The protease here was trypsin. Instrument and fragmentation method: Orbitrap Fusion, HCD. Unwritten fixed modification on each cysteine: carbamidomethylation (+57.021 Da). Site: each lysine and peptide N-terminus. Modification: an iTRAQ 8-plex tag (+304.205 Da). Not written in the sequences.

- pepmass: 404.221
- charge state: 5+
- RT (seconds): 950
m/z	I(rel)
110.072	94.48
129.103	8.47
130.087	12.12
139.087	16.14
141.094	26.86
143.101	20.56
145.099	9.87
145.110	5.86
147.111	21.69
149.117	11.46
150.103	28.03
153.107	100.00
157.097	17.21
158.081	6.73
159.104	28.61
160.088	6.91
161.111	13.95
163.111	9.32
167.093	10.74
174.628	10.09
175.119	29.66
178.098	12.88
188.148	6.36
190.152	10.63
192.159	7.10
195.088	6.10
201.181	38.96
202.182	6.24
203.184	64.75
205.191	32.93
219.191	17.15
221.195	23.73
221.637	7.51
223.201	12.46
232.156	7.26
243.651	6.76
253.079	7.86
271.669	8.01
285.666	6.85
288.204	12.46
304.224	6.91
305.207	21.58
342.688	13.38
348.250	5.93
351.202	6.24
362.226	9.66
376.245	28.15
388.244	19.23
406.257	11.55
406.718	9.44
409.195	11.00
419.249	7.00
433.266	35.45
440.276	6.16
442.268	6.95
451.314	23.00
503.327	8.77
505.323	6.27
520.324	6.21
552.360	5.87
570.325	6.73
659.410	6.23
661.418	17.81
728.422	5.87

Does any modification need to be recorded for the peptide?
No reportable modification.

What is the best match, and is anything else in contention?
{"AGHNQCSGHLTVK": 0.99}

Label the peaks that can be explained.
451.314 → y1 +K
376.245 → b1 +A
433.266 → b2 +G
570.325 → b3 +H
285.666 → b3++
342.688 → b4++ +N
406.718 → b5++ +Q
348.250 → a1
110.072 → immonium H
305.207 → tag ion

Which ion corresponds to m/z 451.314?
Ion: y1. m/z: 451.314. Corresponds to the last residue (K), charge 1+.

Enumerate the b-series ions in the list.
b1, b2, b3, b4 and b5.

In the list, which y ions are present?
y1.